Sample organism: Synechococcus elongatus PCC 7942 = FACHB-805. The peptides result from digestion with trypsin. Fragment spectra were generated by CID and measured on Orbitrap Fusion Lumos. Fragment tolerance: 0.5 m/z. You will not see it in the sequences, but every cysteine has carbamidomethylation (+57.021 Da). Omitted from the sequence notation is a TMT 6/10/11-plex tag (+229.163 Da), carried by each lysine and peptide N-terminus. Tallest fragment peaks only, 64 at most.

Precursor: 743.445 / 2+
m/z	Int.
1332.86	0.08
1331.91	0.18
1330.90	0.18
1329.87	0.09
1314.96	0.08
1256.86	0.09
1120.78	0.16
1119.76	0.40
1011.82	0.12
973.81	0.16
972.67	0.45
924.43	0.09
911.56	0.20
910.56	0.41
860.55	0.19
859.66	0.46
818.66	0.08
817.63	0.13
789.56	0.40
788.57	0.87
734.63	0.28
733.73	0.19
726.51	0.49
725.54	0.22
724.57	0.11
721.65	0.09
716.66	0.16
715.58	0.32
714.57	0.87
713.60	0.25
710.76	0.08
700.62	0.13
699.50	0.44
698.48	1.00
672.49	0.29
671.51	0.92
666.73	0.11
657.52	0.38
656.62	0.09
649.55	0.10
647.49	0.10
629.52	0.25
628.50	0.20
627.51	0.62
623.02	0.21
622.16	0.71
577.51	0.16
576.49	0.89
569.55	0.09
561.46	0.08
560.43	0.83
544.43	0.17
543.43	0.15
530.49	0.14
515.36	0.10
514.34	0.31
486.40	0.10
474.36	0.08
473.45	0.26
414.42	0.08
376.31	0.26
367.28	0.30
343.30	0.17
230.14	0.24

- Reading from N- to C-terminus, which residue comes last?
  K = lysine.

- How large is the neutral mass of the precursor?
  (m/z − 1.00728) × 2 = 1484.875 Da.

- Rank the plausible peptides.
  1) HFLAPDSLK, 99%

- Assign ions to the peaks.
  698.48,b4
576.49,y3
788.57,y5
560.43,y8 2+
627.51,b3
859.66,y6
972.67,y7
699.50,b4 iso1
910.56,b6
1119.76,y8
789.56,y5 iso1
514.34,b2
367.28,b1
734.63,p-H2O 2+
376.31,y1
628.50,b3 iso1
911.56,b6 iso1
860.55,y6 iso1
1120.78,y8 iso1
973.81,y7 iso1
577.51,y3 iso1
515.36,b2 iso1
486.40,a2

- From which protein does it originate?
  DNA protection during starvation protein (dps, Q55024), residues 166 to 174.